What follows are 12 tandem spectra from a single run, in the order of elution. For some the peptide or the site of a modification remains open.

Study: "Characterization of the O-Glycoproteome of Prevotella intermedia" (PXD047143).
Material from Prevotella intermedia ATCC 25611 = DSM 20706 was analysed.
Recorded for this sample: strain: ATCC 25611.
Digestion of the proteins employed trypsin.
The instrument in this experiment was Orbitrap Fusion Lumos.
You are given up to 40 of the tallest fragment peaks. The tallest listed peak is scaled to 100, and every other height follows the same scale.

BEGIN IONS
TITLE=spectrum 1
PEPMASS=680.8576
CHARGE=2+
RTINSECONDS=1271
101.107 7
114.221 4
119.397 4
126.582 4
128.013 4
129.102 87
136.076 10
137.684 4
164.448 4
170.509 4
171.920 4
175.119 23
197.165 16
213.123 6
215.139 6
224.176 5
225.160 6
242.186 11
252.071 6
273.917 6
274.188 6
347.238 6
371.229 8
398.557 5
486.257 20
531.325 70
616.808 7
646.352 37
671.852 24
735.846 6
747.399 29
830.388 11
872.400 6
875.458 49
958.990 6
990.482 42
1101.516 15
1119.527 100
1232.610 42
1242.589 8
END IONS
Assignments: y1 175.119; y2 274.188; y5 531.325; y6 646.352; y7 747.399; y8 875.458; y9 990.482; y10 1119.527; y11 1232.610; y11(2+) 616.808; b2 242.186; b3 371.229; b4 486.257; b7 830.388; y10-H2O 1101.516; b2-H2O 224.176; b2-NH3 225.160; a1 101.107; parent-H2O(2+) 671.852
Best candidate: KIEDQTN[+0.9840]GTVVR
Certainty: very strong
Next best: none
PTMs: deamidation on N7
Cleavages seen: 9 of 11

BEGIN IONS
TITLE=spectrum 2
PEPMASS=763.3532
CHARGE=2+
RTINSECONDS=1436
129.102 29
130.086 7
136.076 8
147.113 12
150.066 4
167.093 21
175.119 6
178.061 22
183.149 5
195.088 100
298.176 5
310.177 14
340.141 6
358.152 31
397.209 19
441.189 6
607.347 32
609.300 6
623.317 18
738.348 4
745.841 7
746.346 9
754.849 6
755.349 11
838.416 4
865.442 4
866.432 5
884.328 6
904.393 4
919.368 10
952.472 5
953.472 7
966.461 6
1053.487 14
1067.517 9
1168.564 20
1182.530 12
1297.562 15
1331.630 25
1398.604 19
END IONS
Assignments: y1 147.113; y2 310.177; y3 397.209; y5 607.347; y8 866.432; y9 953.472; y10 1067.517; y11 1168.564; y12 1331.630; b2 195.088; b3 358.152; b9 919.368; y1-H2O 129.102; y1-NH3 130.086; b3-H2O 340.141; b4-H2O 441.189; a2 167.093; parent-NH3(2+) 754.849; internal-PLS 298.176; imm(Y) 136.076
Best candidate: GHYTNSGSN[+0.9840]PLSYK
Certainty: weak
Next best: GHYTN[+0.9840]SGSNPLSYK (weak)
The peaks do not settle the modification site.

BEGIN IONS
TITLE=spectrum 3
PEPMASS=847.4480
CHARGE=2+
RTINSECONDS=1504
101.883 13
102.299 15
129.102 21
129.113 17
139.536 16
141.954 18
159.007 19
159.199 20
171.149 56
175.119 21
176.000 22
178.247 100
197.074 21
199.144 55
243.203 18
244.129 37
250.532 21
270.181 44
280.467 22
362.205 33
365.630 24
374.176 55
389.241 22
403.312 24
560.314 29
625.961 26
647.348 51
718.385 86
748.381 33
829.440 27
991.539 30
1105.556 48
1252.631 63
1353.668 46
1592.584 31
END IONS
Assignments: y1 175.119; y5 560.314; y6 647.348; y7 718.385; y10 1105.556; y11 1252.631; y12 1353.668; y14(2+) 748.381; b2 199.144; b3 270.181; a2 171.149; internal-AAT 244.129; imm(R) 129.113
Best candidate: VVAATFDSK[+57.0215]ASAVQSR
Certainty: moderate
Next best: none

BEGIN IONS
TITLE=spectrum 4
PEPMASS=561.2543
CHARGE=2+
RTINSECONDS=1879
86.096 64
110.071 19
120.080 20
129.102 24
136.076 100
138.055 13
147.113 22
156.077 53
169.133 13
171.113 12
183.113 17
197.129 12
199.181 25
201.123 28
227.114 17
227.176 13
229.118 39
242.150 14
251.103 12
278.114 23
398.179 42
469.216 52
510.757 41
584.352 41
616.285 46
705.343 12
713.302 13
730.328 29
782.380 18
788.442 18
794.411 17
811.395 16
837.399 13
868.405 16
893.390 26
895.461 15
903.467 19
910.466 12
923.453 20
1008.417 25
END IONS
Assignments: y1 156.077; y2 227.114; y4 398.179; y5 469.216; y6 616.285; y7 730.328; y8 893.390; y9 1008.417; b2 229.118; y7-NH3 713.302; a2 201.123; internal-YN 278.114; imm(L/I) 86.096; imm(H) 110.071; imm(F) 120.080; imm(Y) 136.076
Best candidate: IDYNFAGNAH
Certainty: very strong
Next best: none
PTMs: none
Cleavages seen: 8 of 9

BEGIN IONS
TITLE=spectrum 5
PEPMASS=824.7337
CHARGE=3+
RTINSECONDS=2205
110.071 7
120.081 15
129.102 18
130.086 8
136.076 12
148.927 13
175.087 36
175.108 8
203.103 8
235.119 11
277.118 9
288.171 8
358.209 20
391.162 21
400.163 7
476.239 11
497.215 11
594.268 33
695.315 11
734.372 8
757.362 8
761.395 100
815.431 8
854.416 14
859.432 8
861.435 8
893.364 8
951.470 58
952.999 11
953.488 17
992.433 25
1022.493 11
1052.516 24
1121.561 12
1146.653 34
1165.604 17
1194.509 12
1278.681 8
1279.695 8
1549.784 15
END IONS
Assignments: y3 358.209; y6 757.362; y7 854.416; y8 951.470; y8(2+) 476.239; y9 1052.516; y10 1165.604; y11 1278.681; b2 203.103; b8 893.364; b9 992.433; b10 1194.509; y1-H2O 129.102; y1-NH3 130.086; a2 175.108; internal-KDM[+15.9949] 391.162; internal-HFD 400.163; internal-PHFD 497.215; internal-PPHFD 594.268; imm(H) 110.071; imm(F) 120.081; y11 iso1 1279.695
Best candidate: TTDGKDM[+15.9949]QVW[+15.9949]IITPPHFDPNK
Certainty: strong
Next best: none
PTMs: oxidation on M7 and oxidation on W10
Cleavages seen: 10 of 20

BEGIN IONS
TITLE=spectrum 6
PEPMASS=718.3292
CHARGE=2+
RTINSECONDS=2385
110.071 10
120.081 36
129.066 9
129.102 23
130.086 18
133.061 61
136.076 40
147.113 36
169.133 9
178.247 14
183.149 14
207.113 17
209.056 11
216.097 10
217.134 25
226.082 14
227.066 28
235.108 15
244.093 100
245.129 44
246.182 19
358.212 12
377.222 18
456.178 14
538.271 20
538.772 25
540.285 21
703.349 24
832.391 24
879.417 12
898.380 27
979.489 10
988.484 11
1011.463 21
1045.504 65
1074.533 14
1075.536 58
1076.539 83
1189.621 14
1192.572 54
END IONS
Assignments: y1 147.113; y2 246.182; y3 377.222; y4 540.285; y5 703.349; y6 832.391; y7 988.484; y8 1045.504; y9 1192.572; b2 244.093; y1-H2O 129.102; y1-NH3 130.086; b2-H2O 226.082; b2-NH3 227.066; a2 216.097; internal-EYY 456.178; imm(F) 120.081; imm(Y) 136.076
Best candidate: DQFGK[+27.9949]EYYMVK
Certainty: strong
Next best: none
PTMs: formylation on K5
Cleavages seen: 9 of 10

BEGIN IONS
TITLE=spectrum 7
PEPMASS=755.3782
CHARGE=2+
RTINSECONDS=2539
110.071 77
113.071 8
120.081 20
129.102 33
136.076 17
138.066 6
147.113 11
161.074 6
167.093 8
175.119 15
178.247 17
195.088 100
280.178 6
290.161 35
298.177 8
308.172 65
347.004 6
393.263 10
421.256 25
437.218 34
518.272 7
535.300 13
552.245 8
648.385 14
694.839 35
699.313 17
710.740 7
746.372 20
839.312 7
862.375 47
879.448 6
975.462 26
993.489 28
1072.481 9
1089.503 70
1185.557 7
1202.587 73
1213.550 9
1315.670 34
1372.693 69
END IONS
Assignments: y1 175.119; y3 437.218; y4 552.245; y5 699.313; y6 862.375; y7 975.462; y8 1089.503; y9 1202.587; y10 1315.670; y11 1372.693; b2 195.088; b3 308.172; b4 421.256; b5 535.300; b6 648.385; y8-NH3 1072.481; y9-NH3 1185.557; b3-H2O 290.161; b5-NH3 518.272; a2 167.093; a3 280.178; a4 393.263; parent-H2O(2+) 746.372; imm(H) 110.071; imm(F) 120.081; imm(Y) 136.076
Best candidate: HGIINLYFDVM[+31.9898]R
Certainty: strong
Next best: none
PTMs: dioxidation on M11
Cleavages seen: 10 of 11
Protein: Uncharacterized protein (CUB97_09355, A0A2M8MBF3)
Protein positions: 289-300

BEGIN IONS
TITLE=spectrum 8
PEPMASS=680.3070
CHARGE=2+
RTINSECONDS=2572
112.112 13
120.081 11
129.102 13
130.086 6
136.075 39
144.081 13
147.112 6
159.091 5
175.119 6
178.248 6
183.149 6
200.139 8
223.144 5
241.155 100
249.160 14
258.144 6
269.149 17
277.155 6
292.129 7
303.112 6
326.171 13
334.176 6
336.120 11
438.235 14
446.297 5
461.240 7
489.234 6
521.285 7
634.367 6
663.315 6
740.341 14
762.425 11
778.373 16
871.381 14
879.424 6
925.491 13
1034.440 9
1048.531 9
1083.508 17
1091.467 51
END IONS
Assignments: y1 147.112; y3 438.235; y6 740.341; y7 871.381; y8 1034.440; y9 1091.467; b2 269.149; b3 326.171; b4 489.234; y1-H2O 129.102; y1-NH3 130.086; y2-NH3 258.144; a2 241.155; a4 461.240; internal-YQ 292.129; internal-MNG 303.112; internal-IGY 334.176; imm(Y) 136.075
Best candidate: [+26.0157]-EIGYMNGMYQK
Certainty: strong
Next best: none
PTMs: an acetaldehyde adduct on the N-terminus
Cleavages seen: 6 of 10

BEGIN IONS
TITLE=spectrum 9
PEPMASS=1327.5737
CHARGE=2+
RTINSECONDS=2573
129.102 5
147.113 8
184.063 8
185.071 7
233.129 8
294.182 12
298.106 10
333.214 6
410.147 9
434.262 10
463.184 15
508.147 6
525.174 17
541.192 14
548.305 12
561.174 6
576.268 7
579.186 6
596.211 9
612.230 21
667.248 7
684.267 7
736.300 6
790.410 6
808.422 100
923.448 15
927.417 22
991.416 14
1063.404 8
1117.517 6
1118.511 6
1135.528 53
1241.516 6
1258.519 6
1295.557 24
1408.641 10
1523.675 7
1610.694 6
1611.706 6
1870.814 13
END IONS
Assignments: y1 147.113; y2 294.182; y5 684.267; y1-H2O 129.102; y5-NH3 667.248; b13-NH3 1523.675; b14-NH3 1610.694; b14-NH3 iso1 1611.706
Best candidate: IDRNETMDPFYGTSNDIC[+57.0215]DDFK at M+1
Certainty: weak
Next best: none

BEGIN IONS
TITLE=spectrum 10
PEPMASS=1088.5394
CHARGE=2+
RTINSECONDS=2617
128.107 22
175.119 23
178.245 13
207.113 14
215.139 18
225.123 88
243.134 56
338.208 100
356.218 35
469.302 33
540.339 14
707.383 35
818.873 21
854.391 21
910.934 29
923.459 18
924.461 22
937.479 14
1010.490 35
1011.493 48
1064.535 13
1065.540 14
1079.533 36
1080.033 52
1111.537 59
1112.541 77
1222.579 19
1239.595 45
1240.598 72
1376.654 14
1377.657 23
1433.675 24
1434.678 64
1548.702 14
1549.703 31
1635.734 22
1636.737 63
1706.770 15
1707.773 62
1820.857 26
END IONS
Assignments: none
Best candidate: unknown

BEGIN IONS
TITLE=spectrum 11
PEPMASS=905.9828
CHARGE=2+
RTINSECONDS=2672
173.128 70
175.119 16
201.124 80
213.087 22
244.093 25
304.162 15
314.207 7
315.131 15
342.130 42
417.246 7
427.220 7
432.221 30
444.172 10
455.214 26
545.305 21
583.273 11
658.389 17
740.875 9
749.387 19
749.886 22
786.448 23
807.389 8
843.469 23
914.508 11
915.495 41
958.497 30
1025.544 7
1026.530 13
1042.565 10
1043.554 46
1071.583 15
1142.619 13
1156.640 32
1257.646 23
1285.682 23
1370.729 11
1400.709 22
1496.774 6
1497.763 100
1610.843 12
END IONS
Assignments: y1 175.119; y2 304.162; y3 432.221; y4 545.305; y5 658.389; y6 786.448; y7 915.495; y8 1043.554; y9 1156.640; y10 1285.682; y11 1400.709; y12 1497.763; y12(2+) 749.387; y13 1610.843; b2 201.124; b3 314.207; y8-H2O 1025.544; y8-NH3 1026.530; y12-NH3(2+) 740.875; a2 173.128; internal-PD 213.087; internal-PDE 342.130; internal-LPDE 455.214; internal-PDELQ 583.273; y12(2+) iso1 749.886
Best candidate: TVLPDELQQ[+0.9840]QLIQER
Certainty: strong
Next best: TVLPDELQ[+0.9840]QQLIQER (very weak)
The peaks do not settle the modification site.
PTMs: deamidation on Q9
Cleavages seen: 13 of 14

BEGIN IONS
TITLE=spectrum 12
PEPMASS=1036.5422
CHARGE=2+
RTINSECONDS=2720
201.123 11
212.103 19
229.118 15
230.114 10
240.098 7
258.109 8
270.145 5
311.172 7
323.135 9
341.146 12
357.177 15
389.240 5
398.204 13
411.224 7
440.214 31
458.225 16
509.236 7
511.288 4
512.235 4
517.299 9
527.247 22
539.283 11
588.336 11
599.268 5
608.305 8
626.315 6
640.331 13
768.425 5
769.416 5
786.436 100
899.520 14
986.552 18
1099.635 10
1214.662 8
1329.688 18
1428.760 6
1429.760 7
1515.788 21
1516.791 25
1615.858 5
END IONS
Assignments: y13 1515.788; b3 357.177; b4 458.225; b8 899.520; b4-H2O 440.214; b5-H2O 539.283; b6-H2O 640.331; y13 iso1 1516.791
Best candidate: [+57.0215]-IEGTVTIKNKGNEAFHEK
Certainty: very weak
Next best: none